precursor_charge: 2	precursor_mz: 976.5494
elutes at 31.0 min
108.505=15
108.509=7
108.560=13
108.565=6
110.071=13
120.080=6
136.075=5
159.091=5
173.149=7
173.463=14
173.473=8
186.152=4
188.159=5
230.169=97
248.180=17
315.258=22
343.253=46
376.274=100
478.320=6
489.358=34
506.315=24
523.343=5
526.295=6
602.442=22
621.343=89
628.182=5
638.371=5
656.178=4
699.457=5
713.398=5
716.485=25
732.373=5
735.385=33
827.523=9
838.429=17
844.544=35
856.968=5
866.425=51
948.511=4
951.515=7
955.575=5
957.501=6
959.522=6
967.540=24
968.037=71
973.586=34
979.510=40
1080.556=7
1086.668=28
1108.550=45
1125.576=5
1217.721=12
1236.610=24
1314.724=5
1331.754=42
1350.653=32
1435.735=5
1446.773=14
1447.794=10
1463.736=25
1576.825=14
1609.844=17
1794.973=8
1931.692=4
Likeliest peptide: (+229.16)-LYDNMLEQNLIK(+229.16)
Certainty: secure
Calculated mass: 1951.0854 Da; Error: -0.6 ppm; Cleavages seen: 11 of 11; Protein's organism: Chaetomium thermophilum; Measured neutral mass: 1951.084 Da; Order not fixed by the main ion series: none
Peak identities: {"376.274": "y1", "230.169": "whole tag", "621.343": "b3", "968.037": "prec-NH3²⁺", "866.425": "b5", "343.253": "b1", "1108.550": "b7", "1331.754": "y9", "979.510": "b6", "844.544": "y5", "973.586": "y6", "489.358": "y2", "735.385": "b4", "1350.653": "b9", "1086.668": "y7", "1463.736": "b10", "716.485": "y4", "967.540": "prec-H2O²⁺", "1236.610": "b8", "506.315": "b2", "315.258": "a1", "602.442": "y3", "1609.844": "y11", "838.429": "a5", "1446.773": "y10", "1576.825": "b11", "827.523": "y5-NH3", "951.515": "a6", "1080.556": "a7", "478.320": "a2", "699.457": "y4-NH3", "955.575": "y6-H2O", "1314.724": "y9-NH3", "1435.735": "a10", "136.075": "imm(Y)"}

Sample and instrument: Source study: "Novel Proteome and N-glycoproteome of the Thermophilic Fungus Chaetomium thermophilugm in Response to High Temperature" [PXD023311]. Sample: Thermochaetoides thermophila. Protease for the digest: trypsin. Setup: Q Exactive Plus, HCD.